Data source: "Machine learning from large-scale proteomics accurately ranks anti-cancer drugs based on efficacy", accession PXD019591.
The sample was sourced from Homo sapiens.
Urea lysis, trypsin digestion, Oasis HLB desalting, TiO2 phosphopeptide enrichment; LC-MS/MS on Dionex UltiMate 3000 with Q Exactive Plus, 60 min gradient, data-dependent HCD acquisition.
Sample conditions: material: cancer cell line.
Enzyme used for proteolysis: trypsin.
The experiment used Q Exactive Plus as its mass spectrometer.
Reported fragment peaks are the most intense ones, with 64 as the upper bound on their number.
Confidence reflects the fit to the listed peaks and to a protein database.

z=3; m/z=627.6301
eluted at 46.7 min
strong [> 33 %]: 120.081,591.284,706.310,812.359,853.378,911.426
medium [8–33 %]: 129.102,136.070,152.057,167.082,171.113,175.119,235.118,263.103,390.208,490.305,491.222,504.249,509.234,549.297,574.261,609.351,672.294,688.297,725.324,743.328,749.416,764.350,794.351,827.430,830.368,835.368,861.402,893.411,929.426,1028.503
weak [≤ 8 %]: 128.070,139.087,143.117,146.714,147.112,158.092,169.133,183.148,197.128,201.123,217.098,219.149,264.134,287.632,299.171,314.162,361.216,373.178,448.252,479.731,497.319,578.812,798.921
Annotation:
175.119  y1
390.208  y3
504.249  y4
591.284  y5
706.310  y6
853.378  y7
509.234  b4
672.294  b5
743.328  b6
830.368  b7
929.426  b8
1028.503  b9
158.092  y1-NH3
373.178  y3-NH3
574.261  y5-NH3
287.632  y5-NH3++
688.297  y6-H2O
835.368  y7-H2O
491.222  b4-H2O
725.324  b6-H2O
812.359  b7-H2O
911.426  b8-H2O
263.103  int(FD)
120.081  imm F
Plausible peptides:
1) EELHYASVVFDSNTNR, probability 0.99
PTMs: none
Elemental formula: C81H121N23O29
Mass error: -0.8 ppm
Explained intensity: 70%
From protein: CMRF35-like molecule 8 (CD300A, Q9UGN4)
Location: 263-278
Measured neutral mass: 1879.868 Da
Residues the ladder does not order: E1-H4, T14-N15